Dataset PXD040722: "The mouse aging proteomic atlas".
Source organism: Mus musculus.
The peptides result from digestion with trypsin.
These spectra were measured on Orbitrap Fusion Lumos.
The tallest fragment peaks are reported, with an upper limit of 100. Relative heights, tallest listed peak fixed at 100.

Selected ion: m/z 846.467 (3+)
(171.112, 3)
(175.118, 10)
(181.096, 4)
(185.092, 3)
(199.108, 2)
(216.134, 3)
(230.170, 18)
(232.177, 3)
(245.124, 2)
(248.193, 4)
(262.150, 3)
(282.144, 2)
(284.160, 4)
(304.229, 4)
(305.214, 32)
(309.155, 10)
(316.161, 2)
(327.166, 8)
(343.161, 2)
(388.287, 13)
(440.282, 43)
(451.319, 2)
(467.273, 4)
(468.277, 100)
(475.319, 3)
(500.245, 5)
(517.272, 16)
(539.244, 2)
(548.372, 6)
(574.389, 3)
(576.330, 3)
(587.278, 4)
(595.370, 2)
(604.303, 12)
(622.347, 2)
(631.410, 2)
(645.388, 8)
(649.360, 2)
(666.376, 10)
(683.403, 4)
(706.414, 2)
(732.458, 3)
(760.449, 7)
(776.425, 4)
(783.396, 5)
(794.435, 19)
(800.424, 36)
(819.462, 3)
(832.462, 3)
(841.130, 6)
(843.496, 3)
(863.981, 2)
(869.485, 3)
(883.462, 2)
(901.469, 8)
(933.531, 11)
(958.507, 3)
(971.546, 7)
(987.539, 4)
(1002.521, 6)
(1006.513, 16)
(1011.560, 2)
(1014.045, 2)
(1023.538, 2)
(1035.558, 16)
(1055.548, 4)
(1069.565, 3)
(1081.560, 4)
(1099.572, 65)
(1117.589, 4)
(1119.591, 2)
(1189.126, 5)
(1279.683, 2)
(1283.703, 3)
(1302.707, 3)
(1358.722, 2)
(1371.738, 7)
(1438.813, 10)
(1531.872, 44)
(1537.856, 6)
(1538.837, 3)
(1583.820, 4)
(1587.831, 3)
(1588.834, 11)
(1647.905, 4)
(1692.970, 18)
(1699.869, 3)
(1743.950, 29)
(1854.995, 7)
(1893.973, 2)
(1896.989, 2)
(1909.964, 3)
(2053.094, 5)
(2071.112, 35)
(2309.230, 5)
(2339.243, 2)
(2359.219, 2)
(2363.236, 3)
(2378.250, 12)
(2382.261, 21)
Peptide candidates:
  [TMTpro]-YPTQPDK[TMTpro]PTTPVSPSASR (confident)
Modifications: a TMTpro tag on the N-terminus and a TMTpro tag on K7
Formula: C100[13C]14H183N25[15N]4O35
Theoretical neutral mass: 2536.3782 Da
Explained intensity: 65%
Protein match: Protein phosphatase 1 regulatory subunit 12B (Ppp1r12b, Q8BG95)
Observed mass: 2536.379 Da
Fragment matches: y1 = 175.118 | y2 = 262.150 | y5 = 517.272 | y6 = 604.303 | y8 = 800.424 | y9 = 901.469 | y10 = 1002.521 | y11 = 1099.572 | y12 = 1531.872 | y14 = 1743.950 | y17++ = 1035.558 | b1 = 468.277 | b3 = 666.376 | b4 = 794.435 | b6 = 1006.513 | b7 = 1438.813 | b10++ = 869.485 | y2-NH3 = 245.124 | y3-NH3 = 316.161 | y5-NH3 = 500.245 | y6-NH3 = 587.278 | y8-NH3 = 783.396 | y9-H2O = 883.462 | y11-H2O = 1081.560 | y15-NH3 = 1854.995 | y17-NH3 = 2053.094 | b4-H2O = 776.425 | a1 = 440.282 | int. PT-CO = 171.112 | int. PT-H2O = 181.096 | int. SP = 185.092 | int. PT = 199.108 | int. PVS = 284.160 | int. PTQ-H2O = 309.155 | int. PTQ = 327.166 | int. SPSA = 343.161 | int. PTQPD = 539.244 | int. K[TMTpro]PT = 631.410 | int. PDK[TMTpro] = 645.388 | int. K[TMTpro]PTT = 732.458 | int. PTQPDK[TMTpro] = 971.546 | cleaved tag = 305.214